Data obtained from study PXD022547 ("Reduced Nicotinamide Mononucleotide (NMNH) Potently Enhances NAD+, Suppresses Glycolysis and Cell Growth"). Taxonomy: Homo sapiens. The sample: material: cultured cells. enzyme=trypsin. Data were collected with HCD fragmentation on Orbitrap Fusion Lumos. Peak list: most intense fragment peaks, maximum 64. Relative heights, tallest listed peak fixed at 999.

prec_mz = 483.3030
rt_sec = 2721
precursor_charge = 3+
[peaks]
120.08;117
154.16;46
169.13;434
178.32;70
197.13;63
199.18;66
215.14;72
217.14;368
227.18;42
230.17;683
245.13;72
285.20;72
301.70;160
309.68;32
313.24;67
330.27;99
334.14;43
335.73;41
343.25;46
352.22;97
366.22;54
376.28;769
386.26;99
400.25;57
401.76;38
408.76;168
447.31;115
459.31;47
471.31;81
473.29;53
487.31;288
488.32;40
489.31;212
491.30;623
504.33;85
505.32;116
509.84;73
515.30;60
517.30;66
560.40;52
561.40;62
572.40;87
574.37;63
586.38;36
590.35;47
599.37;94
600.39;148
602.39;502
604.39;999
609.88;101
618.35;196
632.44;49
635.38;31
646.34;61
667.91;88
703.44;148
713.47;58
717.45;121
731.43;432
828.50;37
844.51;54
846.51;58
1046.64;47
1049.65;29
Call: LMK(tmt)EILDK(tmt)
Chance of being right: 99%
Chemical formula: C60[13C]8H120N12[15N]2O17S
Precursor error: -1.0 ppm
Explained intensity: 66%
Measured neutral mass: 1446.887 Da
Order taken from the database: none
Peak annotations: 604.39 [y3], 376.28 [y1], 230.17 [tag ion], 491.30 [y2], 602.39 [b3], 731.43 [b4], 217.14 [a2], 487.31 [int K(tmt)E], 489.31 [int MK(tmt)], 618.35 [int MK(tmt)E], 301.70 [b3++], 600.39 [int K(tmt)EI], 703.44 [a4], 667.91 [y7++], 245.13 [b2], 199.18 [int IL-CO], 846.51 [y5], 844.51 [b5], 366.22 [b4++], 473.29 [y2-H2O], 459.31 [int K(tmt)E-CO], 227.18 [int IL], 828.50 [y5-H2O], 586.38 [y3-H2O]